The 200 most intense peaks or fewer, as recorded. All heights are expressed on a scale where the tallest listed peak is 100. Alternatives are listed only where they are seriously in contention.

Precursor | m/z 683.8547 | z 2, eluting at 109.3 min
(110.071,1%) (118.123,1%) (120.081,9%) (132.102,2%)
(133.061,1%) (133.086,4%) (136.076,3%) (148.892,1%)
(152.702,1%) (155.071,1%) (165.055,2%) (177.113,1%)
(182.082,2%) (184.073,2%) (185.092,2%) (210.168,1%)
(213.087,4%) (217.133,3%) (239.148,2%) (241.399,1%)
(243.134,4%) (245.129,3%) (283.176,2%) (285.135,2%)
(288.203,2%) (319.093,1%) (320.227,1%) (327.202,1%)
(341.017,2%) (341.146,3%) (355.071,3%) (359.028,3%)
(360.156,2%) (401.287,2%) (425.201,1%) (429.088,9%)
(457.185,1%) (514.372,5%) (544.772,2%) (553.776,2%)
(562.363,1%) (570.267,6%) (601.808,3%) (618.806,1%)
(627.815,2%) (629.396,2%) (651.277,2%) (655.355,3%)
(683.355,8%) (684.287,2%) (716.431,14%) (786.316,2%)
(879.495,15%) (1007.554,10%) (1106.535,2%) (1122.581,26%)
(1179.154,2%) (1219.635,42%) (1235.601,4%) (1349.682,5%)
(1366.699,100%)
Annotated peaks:
120.081 → F immonium
132.102 → y1
136.076 → Y immonium
185.092 → internal PD-28
213.087 → internal PD
217.133 → a2
245.129 → b2
288.203 → y2
341.146 → internal PDQ
360.156 → b3
401.287 → y3
514.372 → y4
601.808 → y10-17^2
629.396 → y5
651.277 → b5
716.431 → y6
879.495 → y7
1007.554 → y8
1122.581 → y9
1219.635 → y10
1235.601 → b10
1366.699 → prec
Best match: FPDQYSDILRL
Assignment confidence: near certain
Other candidates: none
Chemical formula: C63H95N15O19 | Precursor error: +1.4 ppm | Explained intensity: 74% | Bond coverage: 10 of 10 | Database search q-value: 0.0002 | Organism: Homo sapiens | Measured neutral mass: 1365.695 Da | Order not shown by the fragments: none

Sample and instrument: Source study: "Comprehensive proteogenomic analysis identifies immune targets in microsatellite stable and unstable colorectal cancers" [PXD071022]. Sample source (organism): Homo sapiens. Sample conditions: material: primary tumor tissue (rectum); clinical group: rectum adenocarcinoma; extract: HLA class I peptides (W6/32 immunoprecipitation). Sample preparation did not include digestion with a protease. Spectra were acquired on Orbitrap Ascend.